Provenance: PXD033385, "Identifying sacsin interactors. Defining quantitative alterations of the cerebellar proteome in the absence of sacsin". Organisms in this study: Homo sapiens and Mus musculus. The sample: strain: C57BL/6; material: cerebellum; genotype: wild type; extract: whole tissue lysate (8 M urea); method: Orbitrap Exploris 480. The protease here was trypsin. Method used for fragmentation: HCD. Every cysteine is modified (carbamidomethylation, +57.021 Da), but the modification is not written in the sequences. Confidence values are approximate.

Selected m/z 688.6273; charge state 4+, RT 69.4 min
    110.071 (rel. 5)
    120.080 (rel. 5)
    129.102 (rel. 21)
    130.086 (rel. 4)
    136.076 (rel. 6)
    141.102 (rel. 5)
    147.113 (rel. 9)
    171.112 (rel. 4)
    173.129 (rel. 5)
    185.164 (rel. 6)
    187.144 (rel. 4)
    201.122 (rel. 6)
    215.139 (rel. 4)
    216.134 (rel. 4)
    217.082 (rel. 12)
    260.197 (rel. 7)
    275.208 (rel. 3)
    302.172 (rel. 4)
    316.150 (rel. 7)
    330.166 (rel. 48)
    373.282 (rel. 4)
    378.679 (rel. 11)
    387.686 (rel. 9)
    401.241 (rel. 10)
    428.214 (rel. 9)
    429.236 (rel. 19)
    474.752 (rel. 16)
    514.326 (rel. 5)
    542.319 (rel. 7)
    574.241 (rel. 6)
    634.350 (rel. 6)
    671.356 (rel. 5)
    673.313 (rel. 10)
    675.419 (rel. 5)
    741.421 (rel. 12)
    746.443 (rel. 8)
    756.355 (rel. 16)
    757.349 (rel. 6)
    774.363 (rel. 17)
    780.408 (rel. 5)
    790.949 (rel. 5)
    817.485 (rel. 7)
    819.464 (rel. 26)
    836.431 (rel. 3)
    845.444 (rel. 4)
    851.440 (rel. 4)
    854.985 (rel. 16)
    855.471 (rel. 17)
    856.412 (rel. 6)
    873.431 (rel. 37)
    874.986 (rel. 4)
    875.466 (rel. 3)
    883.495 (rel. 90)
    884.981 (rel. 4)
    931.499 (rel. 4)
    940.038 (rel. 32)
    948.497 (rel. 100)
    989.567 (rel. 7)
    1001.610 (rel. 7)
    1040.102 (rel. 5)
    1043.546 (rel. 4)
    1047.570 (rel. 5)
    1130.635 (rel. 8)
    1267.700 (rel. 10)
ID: SKDDQVTVIGAGVTLHEALAAAESLKK
Certainty: 99%
Mods: none; Formula: C119H203N33O41; Theoretical neutral mass: 2750.4814 Da; Bonds covered: 17 of 26; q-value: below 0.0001; From protein: Transketolase (Tkt, P40142); Stretches of unproven order: S1-K2, D3-Q5, T14-L15, A18-L19, A21-L25
Peak annotations:
    110.071 (rel. 5) imm. H
    120.080 (rel. 5) unassigned
    129.102 (rel. 21) y1-H2O
    130.086 (rel. 4) y1-NH3
    136.076 (rel. 6) unassigned
    141.102 (rel. 5) unassigned
    147.113 (rel. 9) y1
    171.112 (rel. 4) internal-IG
    173.129 (rel. 5) internal-VT-CO
    185.164 (rel. 6) unassigned
    187.144 (rel. 4) internal-TL-CO
    201.122 (rel. 6) internal-VT
    215.139 (rel. 4) internal-TL
    216.134 (rel. 4) b2
    217.082 (rel. 12) internal-ES
    260.197 (rel. 7) unassigned
    275.208 (rel. 3) y2
    302.172 (rel. 4) unassigned
    316.150 (rel. 7) unassigned
    330.166 (rel. 48) internal-ESL
    373.282 (rel. 4) unassigned
    378.679 (rel. 11) b7-H2O^2
    387.686 (rel. 9) b7^2
    401.241 (rel. 10) unassigned
    428.214 (rel. 9) b8-H2O^2
    429.236 (rel. 19) unassigned
    474.752 (rel. 16) unassigned
    514.326 (rel. 5) unassigned
    542.319 (rel. 7) unassigned
    574.241 (rel. 6) b5
    634.350 (rel. 6) y12^2
    671.356 (rel. 5) unassigned
    673.313 (rel. 10) b6
    675.419 (rel. 5) unassigned
    741.421 (rel. 12) y14^2
    746.443 (rel. 8) y7
    756.355 (rel. 16) b7-H2O
    757.349 (rel. 6) unassigned
    774.363 (rel. 17) b7
    780.408 (rel. 5) unassigned
    790.949 (rel. 5) y15^2
    817.485 (rel. 7) y8
    819.464 (rel. 26) y16^2
    836.431 (rel. 3) unassigned
    845.444 (rel. 4) unassigned
    851.440 (rel. 4) unassigned
    854.985 (rel. 16) y17^2
    855.471 (rel. 17) unassigned
    856.412 (rel. 6) b8-NH3
    873.431 (rel. 37) b8
    874.986 (rel. 4) y18-NH3^2
    875.466 (rel. 3) unassigned
    883.495 (rel. 90) y18^2
    884.981 (rel. 4) unassigned
    931.499 (rel. 4) unassigned
    940.038 (rel. 32) y19^2
    948.497 (rel. 100) unassigned
    989.567 (rel. 7) y20^2
    1001.610 (rel. 7) y10
    1040.102 (rel. 5) y21^2
    1043.546 (rel. 4) b10
    1047.570 (rel. 5) unassigned
    1130.635 (rel. 8) y11
    1267.700 (rel. 10) y12